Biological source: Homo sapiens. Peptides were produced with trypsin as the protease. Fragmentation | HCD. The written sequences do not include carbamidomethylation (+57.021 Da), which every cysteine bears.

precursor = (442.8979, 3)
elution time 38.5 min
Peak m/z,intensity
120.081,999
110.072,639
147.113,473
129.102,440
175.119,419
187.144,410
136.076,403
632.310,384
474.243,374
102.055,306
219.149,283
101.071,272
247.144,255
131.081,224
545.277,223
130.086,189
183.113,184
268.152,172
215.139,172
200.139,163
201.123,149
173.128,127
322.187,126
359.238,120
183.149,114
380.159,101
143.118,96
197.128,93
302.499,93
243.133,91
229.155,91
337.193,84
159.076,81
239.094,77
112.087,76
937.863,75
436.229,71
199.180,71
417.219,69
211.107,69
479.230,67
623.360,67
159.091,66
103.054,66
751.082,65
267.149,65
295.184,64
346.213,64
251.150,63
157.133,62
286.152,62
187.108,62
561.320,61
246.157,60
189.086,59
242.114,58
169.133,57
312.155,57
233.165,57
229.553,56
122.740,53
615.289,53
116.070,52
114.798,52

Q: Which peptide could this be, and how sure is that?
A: FVVSYVSAGNQR 99%

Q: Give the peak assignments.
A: y1 175.119; y3 417.219; y4 474.243; y5 545.277; y6 632.310; b2 247.144; b3 346.213; y2-NH3 286.152; y6-NH3 615.289; a2 219.149; Q immonium 101.071; R-NH3 immonium 112.087; F immonium 120.081; Y immonium 136.076

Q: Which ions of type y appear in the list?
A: y1, y3, y4, y5 and y6.

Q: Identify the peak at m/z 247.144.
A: You are looking at b2 at m/z 247.144, which corresponds to the first 2 residues (FV), charge 1+.

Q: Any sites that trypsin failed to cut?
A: No site was missed.

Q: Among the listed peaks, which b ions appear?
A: b2 and b3.